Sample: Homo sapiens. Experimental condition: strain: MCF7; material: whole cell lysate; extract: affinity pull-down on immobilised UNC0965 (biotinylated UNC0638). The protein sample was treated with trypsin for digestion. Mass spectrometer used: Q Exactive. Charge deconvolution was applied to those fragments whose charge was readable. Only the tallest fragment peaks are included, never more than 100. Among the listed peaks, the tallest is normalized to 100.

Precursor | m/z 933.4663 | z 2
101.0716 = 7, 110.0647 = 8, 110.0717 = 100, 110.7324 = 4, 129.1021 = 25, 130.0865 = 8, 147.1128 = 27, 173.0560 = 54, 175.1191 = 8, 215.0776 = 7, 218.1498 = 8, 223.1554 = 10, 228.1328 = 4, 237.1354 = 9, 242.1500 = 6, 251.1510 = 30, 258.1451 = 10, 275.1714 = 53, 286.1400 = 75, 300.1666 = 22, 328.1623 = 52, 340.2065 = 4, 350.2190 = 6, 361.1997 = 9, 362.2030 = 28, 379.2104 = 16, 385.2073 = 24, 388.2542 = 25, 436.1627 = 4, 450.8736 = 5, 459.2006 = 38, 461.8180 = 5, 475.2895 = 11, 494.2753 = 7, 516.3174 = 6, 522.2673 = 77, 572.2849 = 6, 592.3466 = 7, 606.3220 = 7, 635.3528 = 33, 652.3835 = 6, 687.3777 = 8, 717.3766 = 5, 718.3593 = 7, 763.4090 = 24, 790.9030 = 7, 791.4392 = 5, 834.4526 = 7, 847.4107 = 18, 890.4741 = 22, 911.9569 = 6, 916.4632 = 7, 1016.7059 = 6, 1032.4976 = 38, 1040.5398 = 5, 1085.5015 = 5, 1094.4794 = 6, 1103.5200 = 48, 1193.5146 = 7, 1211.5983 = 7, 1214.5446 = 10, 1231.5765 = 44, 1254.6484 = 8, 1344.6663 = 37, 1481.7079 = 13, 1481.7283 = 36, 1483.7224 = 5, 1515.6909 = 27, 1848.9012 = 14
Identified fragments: y1 +K = 147.1128, y2 +A = 218.1498, y3 +G = 275.1714, y4 +I = 388.2542, y5 +Q = 516.3174, y7 +GN = 687.3777, y8 +C[Carbamidomethyl] = 847.4107, y10 +GQ = 1032.4976, y11 +A = 1103.5200, y12 +Q = 1231.5765, y13 +I = 1344.6663, y14 +H = 1481.7283, y15(2+) +V = 790.9030, b1 +[Carbamyl]-E = 173.0560, b2 +I = 286.1400, b3 +V = 385.2073, b4 +H = 522.2673, b5 +I = 635.3528, b6 +Q = 763.4090, b7 +A = 834.4526, y1-H2O = 129.1021, y1-NH3 = 130.0865, y12-NH3 = 1214.5446, a2 = 258.1451, a4 = 494.2753, int. HI-CO = 223.1554, int. VH = 237.1354, int. IQ = 242.1500, int. HI = 251.1510, int. IVH = 350.2190, int. HIQ = 379.2104, Q immonium = 101.0716, H immonium = 110.0717
Candidate: [Carbamyl]-EIVHIQAGQC[Carbamidomethyl]GNQIGAK (weak, 45%); else [Carbamyl]-EIVHLQAGQC[Carbamidomethyl]GNQIGAK (weak, 45%)
These differ only by I and L, which have the same mass.